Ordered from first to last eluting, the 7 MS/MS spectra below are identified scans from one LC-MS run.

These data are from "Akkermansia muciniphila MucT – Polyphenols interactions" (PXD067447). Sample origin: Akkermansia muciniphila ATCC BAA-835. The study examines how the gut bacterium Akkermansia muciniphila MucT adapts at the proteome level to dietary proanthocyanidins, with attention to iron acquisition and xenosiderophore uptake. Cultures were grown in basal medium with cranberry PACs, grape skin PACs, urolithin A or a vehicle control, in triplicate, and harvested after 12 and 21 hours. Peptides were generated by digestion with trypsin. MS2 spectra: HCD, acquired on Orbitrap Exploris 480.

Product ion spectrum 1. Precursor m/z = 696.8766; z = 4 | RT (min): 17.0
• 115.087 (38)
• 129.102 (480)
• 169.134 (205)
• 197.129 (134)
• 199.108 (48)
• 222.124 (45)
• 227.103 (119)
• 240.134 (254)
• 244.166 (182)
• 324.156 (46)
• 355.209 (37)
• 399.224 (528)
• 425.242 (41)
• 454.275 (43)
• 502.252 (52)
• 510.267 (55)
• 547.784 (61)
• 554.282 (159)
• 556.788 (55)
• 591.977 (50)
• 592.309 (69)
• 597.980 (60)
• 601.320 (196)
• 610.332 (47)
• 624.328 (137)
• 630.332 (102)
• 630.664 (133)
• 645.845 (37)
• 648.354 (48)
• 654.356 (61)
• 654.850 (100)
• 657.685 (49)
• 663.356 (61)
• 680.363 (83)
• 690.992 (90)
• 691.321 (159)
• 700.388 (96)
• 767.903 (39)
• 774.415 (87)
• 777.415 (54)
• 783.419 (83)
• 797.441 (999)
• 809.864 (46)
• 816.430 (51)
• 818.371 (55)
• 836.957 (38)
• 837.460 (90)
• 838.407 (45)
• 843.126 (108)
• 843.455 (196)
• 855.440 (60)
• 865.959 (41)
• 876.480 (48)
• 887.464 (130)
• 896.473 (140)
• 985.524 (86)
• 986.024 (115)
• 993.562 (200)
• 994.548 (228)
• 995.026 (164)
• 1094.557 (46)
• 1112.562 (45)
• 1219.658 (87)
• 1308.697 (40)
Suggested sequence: EKGGGVKAQQEPVKEPEPVPVVEEPK (good, 90%)
Mods: none
Matched intensity: 78%
Source protein: Translation initiation factor IF-2 (infB, B2UQQ3)
Species: Akkermansia muciniphila
Peak labels:
244.166 y2
502.252 y4
601.320 y5
700.388 y6
797.441 y7
399.224 y7^2
993.562 y9
1219.658 y11
610.332 y11^2
836.957 y15^2
843.126 y24^3
1112.562 b11
556.788 b11^2
1308.697 b13
654.850 b13^2
783.419 b15^2
896.473 b17^2
597.980 b17^3
630.332 b18^3
663.356 b19^3
129.102 y1-H2O
240.134 b2-H2O
510.267 b6-H2O
837.460 b9-H2O
1094.557 b11-H2O
547.784 b11-H2O^2
645.845 b13-H2O^2
774.415 b15-H2O^2
887.464 b17-H2O^2
985.524 b19-H2O^2
169.134 internal PV-CO
197.129 internal PV
199.108 internal EP-CO
227.103 internal EP
324.156 internal PEP
425.242 internal PVVE
554.282 internal PVVEE
680.363 internal PVKEPE
630.664 b18^3 iso1
843.455 y24^3 iso1
986.024 b19-H2O^2 iso1

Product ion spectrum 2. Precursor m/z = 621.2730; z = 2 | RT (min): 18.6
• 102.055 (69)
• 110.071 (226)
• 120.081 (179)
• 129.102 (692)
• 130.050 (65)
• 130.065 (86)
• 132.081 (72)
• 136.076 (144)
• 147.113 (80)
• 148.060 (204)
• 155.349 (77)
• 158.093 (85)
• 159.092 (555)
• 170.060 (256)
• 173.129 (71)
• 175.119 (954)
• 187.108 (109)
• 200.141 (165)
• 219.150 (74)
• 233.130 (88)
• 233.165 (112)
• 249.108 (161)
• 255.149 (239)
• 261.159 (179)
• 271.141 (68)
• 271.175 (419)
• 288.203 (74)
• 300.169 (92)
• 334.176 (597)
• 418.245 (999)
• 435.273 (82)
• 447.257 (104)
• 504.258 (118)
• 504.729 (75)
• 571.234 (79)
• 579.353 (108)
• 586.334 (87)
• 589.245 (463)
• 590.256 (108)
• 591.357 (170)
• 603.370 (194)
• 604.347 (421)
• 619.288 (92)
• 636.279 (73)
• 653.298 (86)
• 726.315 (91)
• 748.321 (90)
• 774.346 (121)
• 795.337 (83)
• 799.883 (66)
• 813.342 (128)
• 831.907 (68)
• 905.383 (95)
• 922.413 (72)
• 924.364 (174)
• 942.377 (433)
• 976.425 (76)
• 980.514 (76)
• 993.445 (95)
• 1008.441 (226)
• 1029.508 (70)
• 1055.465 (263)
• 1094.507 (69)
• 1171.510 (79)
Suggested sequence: WLESHPGDATE (good, 90%)
Mods: none
Matched intensity: 29%
Source protein: tRNA (guanine-N(1)-)-methyltransferase (trmD, B2UMD8)
Species: Akkermansia muciniphila
Peak labels:
148.060 y1
249.108 y2
589.245 y6
726.315 y7
813.342 y8
942.377 y9
1055.465 y10
300.169 b2
653.298 b5
922.413 b8
993.445 b9
1094.507 b10
130.050 y1-H2O
571.234 y6-H2O
795.337 y8-H2O
924.364 y9-H2O
102.055 E immonium
110.071 H immonium
159.092 W immonium

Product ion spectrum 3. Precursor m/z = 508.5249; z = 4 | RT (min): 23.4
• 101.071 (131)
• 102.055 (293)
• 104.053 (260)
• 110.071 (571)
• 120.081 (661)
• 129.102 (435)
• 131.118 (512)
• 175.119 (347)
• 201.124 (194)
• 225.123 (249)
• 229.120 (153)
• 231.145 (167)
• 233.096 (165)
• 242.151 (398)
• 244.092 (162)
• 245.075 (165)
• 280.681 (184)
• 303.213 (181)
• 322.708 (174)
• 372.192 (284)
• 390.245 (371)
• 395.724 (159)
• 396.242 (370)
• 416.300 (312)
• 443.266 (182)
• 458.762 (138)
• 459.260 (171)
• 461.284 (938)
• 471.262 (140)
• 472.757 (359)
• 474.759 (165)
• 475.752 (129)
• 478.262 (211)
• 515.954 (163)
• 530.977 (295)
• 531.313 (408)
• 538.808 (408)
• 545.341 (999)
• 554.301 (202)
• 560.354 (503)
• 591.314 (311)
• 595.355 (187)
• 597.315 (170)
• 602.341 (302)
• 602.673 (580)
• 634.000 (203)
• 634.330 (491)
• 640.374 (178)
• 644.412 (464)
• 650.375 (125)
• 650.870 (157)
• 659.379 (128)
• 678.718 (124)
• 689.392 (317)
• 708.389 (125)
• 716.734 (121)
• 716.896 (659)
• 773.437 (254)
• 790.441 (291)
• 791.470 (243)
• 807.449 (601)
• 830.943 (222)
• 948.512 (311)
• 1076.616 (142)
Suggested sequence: LQEDIDQIKSATEVASKR (firm, 99%)
Mods: none
Matched intensity: 47%
Source protein: Uncharacterized protein (Amuc_1230, B2URH0)
Species: Akkermansia muciniphila
Peak labels:
175.119 y1
303.213 y2
390.245 y3
461.284 y4
231.145 y4^2
560.354 y5
280.681 y5^2
689.392 y6
790.441 y7
395.724 y7^2
948.512 y9
474.759 y9^2
1076.616 y10
538.808 y10^2
595.355 y11^2
659.379 y12^2
716.896 y13^2
478.262 y13^3
773.437 y14^2
515.954 y14^3
830.943 y15^2
554.301 y15^3
597.315 y16^3
242.151 b2
443.266 y4-H2O
650.375 y12-H2O^2
650.870 y12-NH3^2
708.389 y13-NH3^2
225.123 b2-NH3
201.124 internal DI-CO
229.120 internal DI
244.092 internal DQ
245.075 internal ED
101.071 Q immonium
102.055 E immonium

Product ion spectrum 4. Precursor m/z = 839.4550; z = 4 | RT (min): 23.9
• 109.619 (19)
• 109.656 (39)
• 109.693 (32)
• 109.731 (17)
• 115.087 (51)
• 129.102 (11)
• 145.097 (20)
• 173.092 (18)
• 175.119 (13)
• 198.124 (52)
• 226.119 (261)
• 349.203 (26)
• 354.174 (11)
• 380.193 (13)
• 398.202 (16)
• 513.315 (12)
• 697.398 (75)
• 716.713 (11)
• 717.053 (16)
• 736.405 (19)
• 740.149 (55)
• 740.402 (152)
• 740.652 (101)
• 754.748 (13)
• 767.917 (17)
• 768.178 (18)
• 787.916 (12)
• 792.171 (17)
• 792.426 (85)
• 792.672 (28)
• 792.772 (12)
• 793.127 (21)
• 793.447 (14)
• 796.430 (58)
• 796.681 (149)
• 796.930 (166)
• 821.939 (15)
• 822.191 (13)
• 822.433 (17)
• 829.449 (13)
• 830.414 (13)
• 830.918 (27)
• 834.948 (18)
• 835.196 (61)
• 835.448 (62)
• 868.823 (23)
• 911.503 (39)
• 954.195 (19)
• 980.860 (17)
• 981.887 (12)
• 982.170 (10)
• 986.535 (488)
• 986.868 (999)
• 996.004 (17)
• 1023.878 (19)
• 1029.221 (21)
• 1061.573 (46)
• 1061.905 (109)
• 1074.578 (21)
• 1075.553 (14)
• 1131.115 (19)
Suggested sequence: ATPQPQQTQPAAPARAPRPSAPPVELPSPAVAR (good, 90%)
Mods: none
Matched intensity: 67%
Source protein: Uncharacterized protein (Amuc_0715, B2UQ17)
Species: Akkermansia muciniphila
Peak labels:
175.119 y1
513.315 y5
697.398 y7
349.203 y7^2
736.405 y22^3
868.823 y26^3
911.503 y27^3
954.195 y28^3
986.535 y29^3
1029.221 y30^3
1061.573 y31^3
796.430 y31^4
173.092 b2
398.202 b4
793.447 y8-NH3
1131.115 y23-NH3^2
380.193 b4-H2O
145.097 a2
834.948 p-H2O^4
835.196 p-NH3^4
354.174 internal QPQ
796.681 y31^4 iso1
796.930 y31^4 iso2
835.448 p-NH3^4 iso1
986.868 y29^3 iso1
1061.905 y31^3 iso1

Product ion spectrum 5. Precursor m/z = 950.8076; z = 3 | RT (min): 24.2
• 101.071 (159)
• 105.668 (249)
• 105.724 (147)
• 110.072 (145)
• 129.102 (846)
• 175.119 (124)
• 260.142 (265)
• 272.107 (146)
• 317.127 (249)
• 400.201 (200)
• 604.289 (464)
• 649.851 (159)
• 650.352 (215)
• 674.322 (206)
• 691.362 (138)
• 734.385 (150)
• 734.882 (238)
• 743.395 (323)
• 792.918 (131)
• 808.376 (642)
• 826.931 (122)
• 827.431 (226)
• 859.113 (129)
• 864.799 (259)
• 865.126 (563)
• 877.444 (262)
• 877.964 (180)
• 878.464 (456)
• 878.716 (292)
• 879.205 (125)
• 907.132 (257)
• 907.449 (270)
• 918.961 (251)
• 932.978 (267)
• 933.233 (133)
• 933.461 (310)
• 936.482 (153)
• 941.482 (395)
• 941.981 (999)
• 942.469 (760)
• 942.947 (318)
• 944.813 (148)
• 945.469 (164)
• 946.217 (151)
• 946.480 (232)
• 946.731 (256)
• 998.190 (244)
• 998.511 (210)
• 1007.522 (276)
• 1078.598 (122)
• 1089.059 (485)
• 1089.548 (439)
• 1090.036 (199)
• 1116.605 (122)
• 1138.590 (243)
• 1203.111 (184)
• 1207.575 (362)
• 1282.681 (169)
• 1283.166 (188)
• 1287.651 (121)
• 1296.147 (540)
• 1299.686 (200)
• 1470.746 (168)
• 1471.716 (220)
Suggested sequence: MKGEEVYFLTGVDQHGQKVQQTAEK (good, 90%)
Mods: none
Matched intensity: 29%
Source protein: Methionine--tRNA ligase (Amuc_2103, B2UPN4)
Species: Akkermansia muciniphila
Peak labels:
1116.605 y10
691.362 y12^2
826.931 y15^2
877.444 y16^2
1007.522 y18^2
1089.059 y19^2
1138.590 y20^2
1203.111 y21^2
1296.147 y23^2
907.132 y24^3
260.142 b2
674.322 b6
129.102 y1-H2O
998.511 y18-H2O^2
1287.651 y23-NH3^2
944.813 p-H2O^3
101.071 Q immonium
110.072 H immonium
827.431 y15^2 iso1

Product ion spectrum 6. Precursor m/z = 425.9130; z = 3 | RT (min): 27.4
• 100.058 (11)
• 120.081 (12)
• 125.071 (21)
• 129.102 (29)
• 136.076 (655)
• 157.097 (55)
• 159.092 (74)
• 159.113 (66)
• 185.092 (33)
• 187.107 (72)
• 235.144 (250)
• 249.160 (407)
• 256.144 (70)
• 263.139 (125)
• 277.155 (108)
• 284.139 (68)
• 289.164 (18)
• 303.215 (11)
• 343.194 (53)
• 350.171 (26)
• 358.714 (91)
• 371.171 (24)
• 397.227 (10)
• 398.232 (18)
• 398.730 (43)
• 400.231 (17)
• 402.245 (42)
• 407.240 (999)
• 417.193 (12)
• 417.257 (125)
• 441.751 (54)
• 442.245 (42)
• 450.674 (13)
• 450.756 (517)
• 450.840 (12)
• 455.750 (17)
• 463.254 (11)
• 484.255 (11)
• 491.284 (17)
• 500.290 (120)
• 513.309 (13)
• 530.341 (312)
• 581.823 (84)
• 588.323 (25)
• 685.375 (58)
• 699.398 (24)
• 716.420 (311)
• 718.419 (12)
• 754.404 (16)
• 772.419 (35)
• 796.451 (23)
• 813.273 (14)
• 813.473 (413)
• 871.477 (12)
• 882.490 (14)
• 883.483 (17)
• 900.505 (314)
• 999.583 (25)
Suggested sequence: LYVSPWLNRK (firm, 99%)
Mods: none
Matched intensity: 93%
Source protein: Nicotinate-nucleotide adenylyltransferase (Amuc_2124, B2UPQ5)
Species: Akkermansia muciniphila
Peak labels:
303.215 y2
417.257 y3
530.341 y4
716.420 y5
358.714 y5^2
813.473 y6
407.240 y6^2
900.505 y7
450.756 y7^2
999.583 y8
500.290 y8^2
581.823 y9^2
277.155 b2
463.254 b4
129.102 y1-H2O
400.231 y3-NH3
513.309 y4-NH3
699.398 y5-NH3
796.451 y6-NH3
398.730 y6-NH3^2
882.490 y7-H2O
883.483 y7-NH3
441.751 y7-H2O^2
442.245 y7-NH3^2
491.284 y8-H2O^2
249.160 a2
157.097 internal SP-CO
159.113 internal VS-CO
185.092 internal SP
187.107 internal VS
235.144 internal YV-CO
256.144 internal PW-CO
263.139 internal YV
284.139 internal PW
350.171 internal YVS
371.171 internal SPW
484.255 internal SPWL
136.076 Y immonium
159.092 W immonium

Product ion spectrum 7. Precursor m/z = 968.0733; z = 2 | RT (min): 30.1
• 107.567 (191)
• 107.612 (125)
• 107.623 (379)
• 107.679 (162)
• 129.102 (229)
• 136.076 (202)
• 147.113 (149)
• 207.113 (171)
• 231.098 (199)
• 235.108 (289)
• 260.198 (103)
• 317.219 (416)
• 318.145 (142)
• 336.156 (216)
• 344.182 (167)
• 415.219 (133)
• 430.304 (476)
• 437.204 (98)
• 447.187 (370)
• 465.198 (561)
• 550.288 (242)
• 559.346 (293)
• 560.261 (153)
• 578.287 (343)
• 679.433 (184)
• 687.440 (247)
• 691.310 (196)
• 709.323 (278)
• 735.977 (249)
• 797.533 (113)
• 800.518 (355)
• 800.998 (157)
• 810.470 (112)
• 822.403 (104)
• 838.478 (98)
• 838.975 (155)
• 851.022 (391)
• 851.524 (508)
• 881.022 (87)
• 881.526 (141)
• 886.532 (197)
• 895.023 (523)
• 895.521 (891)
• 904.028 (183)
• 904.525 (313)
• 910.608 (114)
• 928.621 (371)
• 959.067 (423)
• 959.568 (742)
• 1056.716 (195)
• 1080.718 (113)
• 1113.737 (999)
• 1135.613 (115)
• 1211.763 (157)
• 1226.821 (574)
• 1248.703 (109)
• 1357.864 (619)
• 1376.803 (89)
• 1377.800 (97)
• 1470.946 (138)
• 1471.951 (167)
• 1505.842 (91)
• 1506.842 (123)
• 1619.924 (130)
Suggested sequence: YATEIMLGKKLKELGLK (firm, 99%)
Mods: none
Matched intensity: 85%
Source protein: Carbamoyl phosphate synthase large chain (carB, B2UPH5)
Species: Akkermansia muciniphila
Peak labels:
147.113 y1
260.198 y2
317.219 y3
430.304 y4
559.346 y5
687.440 y6
800.518 y7
928.621 y8
1056.716 y9
1113.737 y10
1226.821 y11
1357.864 y12
679.433 y12^2
1470.946 y13
735.977 y13^2
851.022 y15^2
886.532 y16^2
235.108 b2
336.156 b3
465.198 b4
578.287 b5
709.323 b6
822.403 b7
1135.613 b10
1248.703 b11
1376.803 b12
1505.842 b13
838.478 b15^2
895.023 b16^2
129.102 y1-H2O
910.608 y8-H2O
318.145 b3-H2O
447.187 b4-H2O
691.310 b6-H2O
207.113 a2
437.204 a4
550.288 a5
959.067 p-H2O^2
231.098 internal TE
344.182 internal TEI
415.219 internal ATEI
136.076 Y immonium
838.975 b15^2 iso1
851.524 y15^2 iso1
895.521 b16^2 iso1
959.568 p-H2O^2 iso1
1377.800 b12 iso1
1471.951 y13 iso1
1506.842 b13 iso1